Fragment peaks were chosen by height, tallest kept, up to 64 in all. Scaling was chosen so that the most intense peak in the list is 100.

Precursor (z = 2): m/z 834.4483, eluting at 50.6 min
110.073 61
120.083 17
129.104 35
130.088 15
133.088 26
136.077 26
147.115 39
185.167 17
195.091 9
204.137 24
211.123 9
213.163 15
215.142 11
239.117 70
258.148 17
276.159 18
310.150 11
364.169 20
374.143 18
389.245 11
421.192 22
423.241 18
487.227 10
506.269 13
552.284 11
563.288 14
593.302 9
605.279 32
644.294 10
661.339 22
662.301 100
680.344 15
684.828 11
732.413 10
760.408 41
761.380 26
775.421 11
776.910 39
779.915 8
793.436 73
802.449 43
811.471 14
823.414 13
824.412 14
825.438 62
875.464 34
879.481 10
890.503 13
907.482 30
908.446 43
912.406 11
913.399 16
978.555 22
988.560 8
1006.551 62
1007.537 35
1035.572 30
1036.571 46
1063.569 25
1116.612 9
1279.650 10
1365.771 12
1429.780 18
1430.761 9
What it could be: {"HTALEQLPM[Oxidation]ELIEK": "99%"}
PTMs: oxidation on M9 | Elemental formula: C73H122N18O24S | Calculated monoisotopic mass: 1666.8600 Da | Precursor error: +13.2 ppm | Intensity explained: 43% | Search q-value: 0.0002 | Protein match: Fe-S cluster assembly protein SufD (sufD, A0AAW9JWN3) | Residues: 90-103
Identified fragments: 110.073 Imm-H, 129.104 y1-H2O, 130.088 y1-NH3, 147.115 y1, 211.123 a2, 239.117 b2, 258.148 y2-H2O, 276.159 y2, 374.143 internal PM[Oxidation]E, 389.245 y3, 423.241 b4, 487.227 internal LPM[Oxidation]E, 552.284 b5, 680.344 b6, 760.408 y6-H2O, 775.421 b7-H2O, 793.436 b7, 802.449 precursor-CH4SO^2, 811.471 y7-CH4SO, 825.438 precursor-H2O^2, 875.464 y7, 988.560 y8, 1116.612 y9, 1279.650 b11, 1429.780 y12

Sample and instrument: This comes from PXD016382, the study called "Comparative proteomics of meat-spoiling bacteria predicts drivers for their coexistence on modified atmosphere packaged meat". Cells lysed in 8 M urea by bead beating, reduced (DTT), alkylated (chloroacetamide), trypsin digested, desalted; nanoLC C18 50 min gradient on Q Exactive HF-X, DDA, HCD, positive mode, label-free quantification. Recorded for this sample: material: bacterial cells; medium: meat simulation medium; time: exponential growth phase. The enzyme used for digestion was trypsin. Measured on Q Exactive HF-X (HCD).